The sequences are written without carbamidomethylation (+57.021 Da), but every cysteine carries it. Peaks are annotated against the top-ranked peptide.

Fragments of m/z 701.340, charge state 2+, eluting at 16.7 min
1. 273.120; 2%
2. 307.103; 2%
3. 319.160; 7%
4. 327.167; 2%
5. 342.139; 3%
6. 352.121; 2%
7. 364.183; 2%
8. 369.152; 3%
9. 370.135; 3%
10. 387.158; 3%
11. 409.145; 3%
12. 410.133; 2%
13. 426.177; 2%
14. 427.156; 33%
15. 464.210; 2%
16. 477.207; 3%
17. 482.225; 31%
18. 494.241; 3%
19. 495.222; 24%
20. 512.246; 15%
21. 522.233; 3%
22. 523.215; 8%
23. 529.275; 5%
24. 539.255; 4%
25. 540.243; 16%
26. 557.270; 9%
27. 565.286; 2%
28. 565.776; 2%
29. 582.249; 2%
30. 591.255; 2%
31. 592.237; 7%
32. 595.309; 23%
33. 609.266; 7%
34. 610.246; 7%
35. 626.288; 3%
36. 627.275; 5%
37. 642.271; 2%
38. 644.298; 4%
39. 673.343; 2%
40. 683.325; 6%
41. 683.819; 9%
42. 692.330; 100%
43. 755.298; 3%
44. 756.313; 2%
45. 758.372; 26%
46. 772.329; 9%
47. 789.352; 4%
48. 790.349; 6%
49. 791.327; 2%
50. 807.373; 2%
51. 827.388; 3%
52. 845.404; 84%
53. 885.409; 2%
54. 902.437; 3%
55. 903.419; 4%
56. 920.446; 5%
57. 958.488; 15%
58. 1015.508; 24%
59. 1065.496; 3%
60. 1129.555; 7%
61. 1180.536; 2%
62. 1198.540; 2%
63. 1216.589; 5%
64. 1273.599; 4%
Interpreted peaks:
| m/z | ion |
|---|---|
| 319.160 | y(3) |
| 482.225 | y(4) |
| 595.309 | y(5) |
| 758.372 | y(6) |
| 845.404 | y(7) |
| 958.488 | y(8) |
| 1015.508 | y(9) |
| 1129.555 | y(10) |
| 565.286 | y(10)^2 |
| 1216.589 | y(11) |
| 1273.599 | y(12) |
| 273.120 | b(3) |
| 387.158 | b(4) |
| 557.270 | b(6) |
| 644.298 | b(7) |
| 807.373 | b(8) |
| 920.446 | b(9) |
| 1198.540 | b(11) |
| 464.210 | y(4)-18 |
| 827.388 | y(7)-18 |
| 369.152 | b(4)-18 |
| 370.135 | b(4)-17 |
| 426.177 | b(5)-18 |
| 427.156 | b(5)-17 |
| 539.255 | b(6)-18 |
| 540.243 | b(6)-17 |
| 626.288 | b(7)-18 |
| 627.275 | b(7)-17 |
| 789.352 | b(8)-18 |
| 790.349 | b(8)-17 |
| 902.437 | b(9)-18 |
| 903.419 | b(9)-17 |
| 1065.496 | b(10)-18 |
| 1180.536 | b(11)-18 |
| 529.275 | a(6) |
| 692.330 | parent-18^2 |
Likeliest peptide: QGSNGISYIYDGK (99%)
PTMs: none; Calculated mass: 1400.6572 Da; Bonds covered: 11 of 12; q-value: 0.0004; Organism: Pichia kluyveri; Observed mass: 1400.665 Da; Order not fixed by the main ion series: G12-K13

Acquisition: Species in the dataset: Pichia kudriavzevii and Pichia kluyveri. The sample: material: cells from culture; treatment: mono-culture. The protease here was trypsin. Spectra from timsTOF Pro.